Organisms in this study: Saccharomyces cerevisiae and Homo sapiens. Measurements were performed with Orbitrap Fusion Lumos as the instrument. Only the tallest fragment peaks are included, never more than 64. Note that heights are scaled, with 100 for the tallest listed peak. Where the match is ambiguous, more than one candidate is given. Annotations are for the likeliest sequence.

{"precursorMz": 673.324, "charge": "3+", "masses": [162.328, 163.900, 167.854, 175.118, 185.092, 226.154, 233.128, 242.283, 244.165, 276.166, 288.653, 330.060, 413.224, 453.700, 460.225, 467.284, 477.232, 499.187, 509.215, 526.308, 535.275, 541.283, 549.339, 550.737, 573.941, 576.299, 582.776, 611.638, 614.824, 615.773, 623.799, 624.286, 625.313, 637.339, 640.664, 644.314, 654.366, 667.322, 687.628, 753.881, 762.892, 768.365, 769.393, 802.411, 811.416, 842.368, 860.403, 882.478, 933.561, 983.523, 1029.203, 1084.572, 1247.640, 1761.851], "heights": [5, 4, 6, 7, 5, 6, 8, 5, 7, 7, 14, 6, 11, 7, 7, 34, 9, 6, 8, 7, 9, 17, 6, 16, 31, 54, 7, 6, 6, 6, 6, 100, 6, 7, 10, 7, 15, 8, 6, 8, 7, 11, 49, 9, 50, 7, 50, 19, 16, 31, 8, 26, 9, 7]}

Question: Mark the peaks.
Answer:
- y1, 175.118
- y2, 276.166
- y3, 413.224
- y4, 526.308
- y5, 654.366
- y6, 769.393
- y7, 882.478
- y8, 983.523
- y9, 1084.572
- y10, 1247.640
- y5-NH3, 637.339
- b4-H3PO4, 477.232
- b5-H3PO4, 576.299
- b5-H3PO4²⁺, 288.653
- b8-H2O²⁺, 509.215
- precursor-H3PO4³⁺, 640.664
- precursor-H2O³⁺, 667.322

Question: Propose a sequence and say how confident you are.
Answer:
* HRNS[+79.9663]VPYTTIDQLHTR [almost certain, 99%]